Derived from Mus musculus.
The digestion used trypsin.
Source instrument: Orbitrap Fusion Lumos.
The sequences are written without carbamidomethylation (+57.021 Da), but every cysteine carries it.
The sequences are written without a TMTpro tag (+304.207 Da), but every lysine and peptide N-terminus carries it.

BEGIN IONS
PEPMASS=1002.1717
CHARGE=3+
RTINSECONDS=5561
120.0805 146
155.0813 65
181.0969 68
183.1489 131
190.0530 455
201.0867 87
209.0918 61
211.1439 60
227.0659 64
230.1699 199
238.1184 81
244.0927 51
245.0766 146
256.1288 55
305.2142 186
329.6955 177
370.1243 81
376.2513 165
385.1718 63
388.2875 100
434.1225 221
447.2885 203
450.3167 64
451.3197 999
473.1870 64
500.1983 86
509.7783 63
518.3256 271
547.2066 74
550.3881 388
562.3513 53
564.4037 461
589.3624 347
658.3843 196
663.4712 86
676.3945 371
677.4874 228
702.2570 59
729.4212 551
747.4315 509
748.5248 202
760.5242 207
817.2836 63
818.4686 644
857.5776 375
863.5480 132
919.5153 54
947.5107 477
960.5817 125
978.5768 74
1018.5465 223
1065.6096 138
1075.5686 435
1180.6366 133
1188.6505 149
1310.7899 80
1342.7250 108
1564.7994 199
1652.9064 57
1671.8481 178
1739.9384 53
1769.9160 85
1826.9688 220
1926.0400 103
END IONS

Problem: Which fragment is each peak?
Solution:
- 155.0813: internal-PG
- 201.0867: internal-AE
- 227.0659: internal-ED-H2O
- 238.1184: internal-PGT-H2O
- 245.0766: internal-ED
- 256.1288: internal-PGT
- 305.2142: cleaved tag
- 376.2513: b1
- 385.1718: internal-PGTE
- 447.2885: b2
- 451.3197: y1
- 500.1983: internal-PGTED
- 518.3256: b3
- 564.4037: y2
- 589.3624: b4
- 658.3843: b5-H2O
- 676.3945: b5
- 677.4874: y3
- 729.4212: b6-H2O
- 747.4315: b6
- 748.5248: y4
- 818.4686: b7
- 863.5480: y5
- 919.5153: a8
- 947.5107: b8
- 978.5768: y6
- 1018.5465: b9
- 1065.6096: y7
- 1075.5686: b10
- 1180.6366: y8
- 1188.6505: b11
- 1342.7250: b13-H3PO4
- 1564.7994: y12

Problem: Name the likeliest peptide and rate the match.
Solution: AAAASAAEAGIAT[+79.9663]PGTEDSDDALLK
Certainty: 98%

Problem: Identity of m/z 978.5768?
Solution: The ion observed at m/z 978.5768 is y6. It represents the last 6 residues (DDALLK), charge 1+.

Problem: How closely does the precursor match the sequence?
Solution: From the calculated m/z, 1002.1718, an error of -0.1 ppm follows.

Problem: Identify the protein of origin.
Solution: 26S proteasome non-ATPase regulatory subunit 4 (Psmd4, O35226), residues 238 to 262.